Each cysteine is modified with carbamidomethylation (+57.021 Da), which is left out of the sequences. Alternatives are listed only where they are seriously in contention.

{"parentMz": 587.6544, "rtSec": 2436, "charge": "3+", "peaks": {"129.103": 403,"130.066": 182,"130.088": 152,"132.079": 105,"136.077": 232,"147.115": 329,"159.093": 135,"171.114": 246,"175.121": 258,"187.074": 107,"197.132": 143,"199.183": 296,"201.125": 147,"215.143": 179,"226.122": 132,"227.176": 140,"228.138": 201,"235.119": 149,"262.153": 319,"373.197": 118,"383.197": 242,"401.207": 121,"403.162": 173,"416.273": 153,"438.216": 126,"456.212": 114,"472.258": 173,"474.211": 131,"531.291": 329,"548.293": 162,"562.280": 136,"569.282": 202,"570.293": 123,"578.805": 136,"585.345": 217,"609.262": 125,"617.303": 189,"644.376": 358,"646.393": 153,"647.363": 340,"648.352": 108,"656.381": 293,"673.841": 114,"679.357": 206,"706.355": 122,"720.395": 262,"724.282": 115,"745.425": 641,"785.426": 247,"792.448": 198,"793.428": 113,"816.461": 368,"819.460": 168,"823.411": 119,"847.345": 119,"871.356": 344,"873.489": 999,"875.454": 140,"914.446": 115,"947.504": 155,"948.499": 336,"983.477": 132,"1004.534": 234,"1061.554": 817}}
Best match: RSEVLAEESIVCLQK - confident, 99%
Molecular formula: C74H129N21O26S; Calculated monoisotopic mass: 1759.9138 Da; Precursor mass error: +15.6 ppm; Share of listed intensity explained: 16%; Bond coverage: 7 of 14; Source protein: Protein regulator of cytokinesis 1 (PRC1, O43663); Protein's organism: Homo sapiens
What each peak is: 147.115 y1, 548.293 y4, 647.363 y5, 472.258 b4, 585.345 b5, 656.381 b6, 785.426 b7, 129.103 y1-H2O, 130.088 y1-NH3
Probable second peptide in the scan: IGMGATLDIQR, 2+, precursor 587.82. Ions: 171.114 b2, 175.121 y1, 644.376 y5, 745.425 y6, 873.489 y8, 1004.534 y9, 1061.554 y10

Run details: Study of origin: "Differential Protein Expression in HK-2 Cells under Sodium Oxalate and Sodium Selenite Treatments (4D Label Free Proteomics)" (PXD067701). Organism(s): Homo sapiens. The enzyme used for digestion was trypsin. For these measurements the instrument was Q Exactive and fragmentation was done by HCD.